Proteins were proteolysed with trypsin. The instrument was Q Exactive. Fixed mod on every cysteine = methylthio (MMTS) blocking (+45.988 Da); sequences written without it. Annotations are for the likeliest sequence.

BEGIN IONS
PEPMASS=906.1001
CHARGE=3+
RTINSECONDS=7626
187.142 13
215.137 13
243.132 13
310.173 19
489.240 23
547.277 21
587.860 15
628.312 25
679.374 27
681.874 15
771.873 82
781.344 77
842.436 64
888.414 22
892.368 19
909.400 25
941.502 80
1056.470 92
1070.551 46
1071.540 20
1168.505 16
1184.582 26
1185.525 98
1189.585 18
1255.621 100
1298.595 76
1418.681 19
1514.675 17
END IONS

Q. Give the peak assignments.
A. 310.173 (y2) | 781.344 (y6) | 909.400 (y7) | 1056.470 (y8) | 1185.525 (y9) | 1298.595 (y10) | 679.374 (b6) | 842.436 (b7) | 941.502 (b8) | 1070.551 (b9) | 1184.582 (b10) | 1255.621 (b11) | 628.312 (b11++) | 1418.681 (b12) | 892.368 (y7-NH3) | 1514.675 (y12-H2O) | 187.142 (int. LT-CO) | 215.137 (int. LT) | 243.132 (int. LE)

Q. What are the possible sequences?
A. ILTHDVYVENAYLEFQNQNDYK
Conf.: confident
Runners-up: n/a

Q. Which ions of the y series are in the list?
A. y2, y6, y7, y8, y9 and y10.

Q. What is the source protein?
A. mRNA 3'-end-processing protein RNA14 (RNA14, P25298), residues 445 to 466.

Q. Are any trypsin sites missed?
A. Zero.